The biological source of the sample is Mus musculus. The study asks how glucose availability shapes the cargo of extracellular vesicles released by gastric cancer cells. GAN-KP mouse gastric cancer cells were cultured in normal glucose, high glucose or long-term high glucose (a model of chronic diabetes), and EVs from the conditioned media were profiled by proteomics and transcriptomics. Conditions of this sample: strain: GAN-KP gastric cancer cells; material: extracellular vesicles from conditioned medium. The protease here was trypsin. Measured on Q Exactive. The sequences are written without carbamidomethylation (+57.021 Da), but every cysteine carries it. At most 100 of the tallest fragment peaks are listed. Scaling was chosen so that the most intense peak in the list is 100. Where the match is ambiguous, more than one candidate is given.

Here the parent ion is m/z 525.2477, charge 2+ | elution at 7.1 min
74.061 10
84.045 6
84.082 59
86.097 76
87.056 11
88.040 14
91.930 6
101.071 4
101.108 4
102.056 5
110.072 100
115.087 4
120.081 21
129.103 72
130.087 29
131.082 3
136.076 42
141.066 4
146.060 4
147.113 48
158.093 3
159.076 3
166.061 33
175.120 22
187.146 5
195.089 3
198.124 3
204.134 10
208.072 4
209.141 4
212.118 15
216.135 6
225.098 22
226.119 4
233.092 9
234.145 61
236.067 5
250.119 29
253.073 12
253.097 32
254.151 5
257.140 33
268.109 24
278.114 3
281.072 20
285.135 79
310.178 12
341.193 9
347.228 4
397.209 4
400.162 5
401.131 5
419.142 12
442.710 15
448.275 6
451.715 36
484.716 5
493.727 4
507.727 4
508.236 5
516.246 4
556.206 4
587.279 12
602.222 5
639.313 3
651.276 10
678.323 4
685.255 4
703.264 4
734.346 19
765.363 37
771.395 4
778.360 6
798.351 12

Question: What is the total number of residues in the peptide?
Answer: 9 residues in total.

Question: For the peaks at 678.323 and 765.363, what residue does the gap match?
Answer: The interval measures 87.040 and matches serine (S), residue mass 87.032.

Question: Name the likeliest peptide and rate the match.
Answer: FHSDDTISK [secure, 99%]

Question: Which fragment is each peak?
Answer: Imm-T at 74.061; Imm-K-NH3 at 84.082; Imm-L/I at 86.097; Imm-D at 88.040; Imm-K at 101.108; Imm-H at 110.072; Imm-F at 120.081; y1-H2O at 129.103; y1-NH3 at 130.087; y1 at 147.113; y2-H2O at 216.135; int HS at 225.098; y2 at 234.145; a2 at 257.140; b2 at 285.135; y3 at 347.228; int SDDT at 419.142; y8-H2O 2+ at 442.710; y4 at 448.275; y8 2+ at 451.715; prec-H2O 2+ at 516.246; b5 at 602.222; y6 at 678.323; b6-H2O at 685.255; b6 at 703.264; y7 at 765.363; b7-H2O at 798.351

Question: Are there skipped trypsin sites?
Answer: No missed cleavages.

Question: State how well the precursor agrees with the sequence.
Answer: The m/z should be 525.2485 in theory, so the error is -1.6 ppm.

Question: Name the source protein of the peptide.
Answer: Bone morphogenetic protein 1 (Bmp1, P98063), residues 963 to 971.